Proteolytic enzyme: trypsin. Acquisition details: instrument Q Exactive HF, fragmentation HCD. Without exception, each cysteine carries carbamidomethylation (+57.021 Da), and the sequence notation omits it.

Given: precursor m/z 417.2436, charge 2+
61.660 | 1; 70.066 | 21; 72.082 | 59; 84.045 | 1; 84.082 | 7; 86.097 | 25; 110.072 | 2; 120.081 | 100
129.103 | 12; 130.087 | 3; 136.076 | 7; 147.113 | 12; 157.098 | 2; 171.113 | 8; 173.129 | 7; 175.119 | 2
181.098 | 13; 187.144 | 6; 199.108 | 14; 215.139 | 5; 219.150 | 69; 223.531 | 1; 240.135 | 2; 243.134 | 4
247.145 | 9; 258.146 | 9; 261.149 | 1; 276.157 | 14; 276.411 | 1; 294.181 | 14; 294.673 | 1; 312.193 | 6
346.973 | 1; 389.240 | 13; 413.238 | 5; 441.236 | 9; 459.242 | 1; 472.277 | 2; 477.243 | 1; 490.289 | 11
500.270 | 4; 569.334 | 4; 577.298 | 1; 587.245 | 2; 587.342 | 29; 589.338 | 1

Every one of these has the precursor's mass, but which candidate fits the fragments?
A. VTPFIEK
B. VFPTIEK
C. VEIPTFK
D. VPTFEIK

Answer: B, VFPTIEK.

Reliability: firm, 99%
Matched peaks: 70.066 [imm P]; 72.082 [imm V]; 84.045 [imm E-H2O]; 84.082 [imm K-NH3]; 86.097 [imm L/I]; 120.081 [imm F]; 129.103 [y(1)-H2O]; 130.087 [y(1)-NH3]; 147.113 [y(1)]; 171.113 [internal PT-CO]; 181.098 [internal PT-H2O]; 187.144 [internal TI-CO]; 199.108 [internal PT]; 215.139 [internal TI]; 219.150 [a(2)]; 243.134 [internal IE]; 247.145 [b(2)]; 258.146 [y(2)-H2O]; 276.157 [y(2)]; 294.181 [internal PTI-H2O]; 312.193 [internal PTI]; 389.240 [y(3)]; 441.236 [internal PTIE]; 472.277 [y(4)-H2O]; 490.289 [y(4)]; 569.334 [y(5)-H2O]; 587.342 [y(5)]